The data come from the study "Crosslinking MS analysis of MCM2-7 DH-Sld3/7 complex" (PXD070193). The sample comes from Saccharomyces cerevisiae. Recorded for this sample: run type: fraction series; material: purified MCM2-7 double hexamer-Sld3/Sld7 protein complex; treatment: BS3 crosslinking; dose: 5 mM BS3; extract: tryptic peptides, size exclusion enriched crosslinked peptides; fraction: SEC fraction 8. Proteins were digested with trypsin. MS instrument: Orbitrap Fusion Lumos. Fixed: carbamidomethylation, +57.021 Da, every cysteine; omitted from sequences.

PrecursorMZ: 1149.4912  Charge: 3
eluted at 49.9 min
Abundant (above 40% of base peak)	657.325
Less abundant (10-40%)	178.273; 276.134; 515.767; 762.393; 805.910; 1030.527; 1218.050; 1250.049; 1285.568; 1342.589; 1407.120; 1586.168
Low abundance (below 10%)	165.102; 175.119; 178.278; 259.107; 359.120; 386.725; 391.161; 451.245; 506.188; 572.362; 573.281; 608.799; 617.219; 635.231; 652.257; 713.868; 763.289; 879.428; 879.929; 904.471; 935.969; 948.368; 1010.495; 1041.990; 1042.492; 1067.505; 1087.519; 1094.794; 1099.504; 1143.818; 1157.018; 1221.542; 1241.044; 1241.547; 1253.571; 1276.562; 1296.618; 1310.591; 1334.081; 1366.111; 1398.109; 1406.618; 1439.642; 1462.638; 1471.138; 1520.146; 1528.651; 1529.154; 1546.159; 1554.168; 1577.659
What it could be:
- FQDDEQNAGEDDN(-17.03)DIM(+15.99)SPLPADEEAELQRR [75%]
Assigned peaks: 175.119 [y1+], 259.107 [b2-NH3+], 276.134 [b2+], 359.120 [int QDD], 386.725 [y6++], 391.161 [b3+], 451.245 [y7++], 506.188 [b4+], 515.767 [y8++], 572.362 [y4+], 573.281 [y9++], 608.799 [y10++], 617.219 [b5-H2O+], 635.231 [b5+], 657.325 [y11++], 713.868 [y12++], 762.393 [y13++], 763.289 [b6+], 805.910 [y14++], 879.428 [y15++], 879.929 [y15++ 13C], 935.969 [y16++], 948.368 [b8+], 1030.527 [y8+], 1041.990 [y18++], 1042.492 [y18++ 13C], 1067.505 [y19-CH4SO++], 1099.504 [y19++], 1143.818 [prec-NH3+++], 1157.018 [y20++], 1218.050 [y22-CH4SO++], 1221.542 [y21++], 1241.044 [y22-H2O++], 1241.547 [y22-NH3++], 1250.049 [y22++], 1253.571 [y23-CH4SO++], 1276.562 [y23-H2O++], 1285.568 [y23++], 1296.618 [y11-NH3+], 1310.591 [y24-CH4SO++], 1334.081 [y24-NH3++], 1342.589 [y24++], 1398.109 [y25-NH3++], 1406.618 [y25++], 1407.120 [y25++ 13C], 1462.638 [y26-NH3++], 1471.138 [y26++], 1520.146 [y27-NH3++], 1528.651 [y27++], 1529.154 [y27++ 13C], 1554.168 [y28-CH4SO++], 1577.659 [y28-NH3++], 1586.168 [y28++]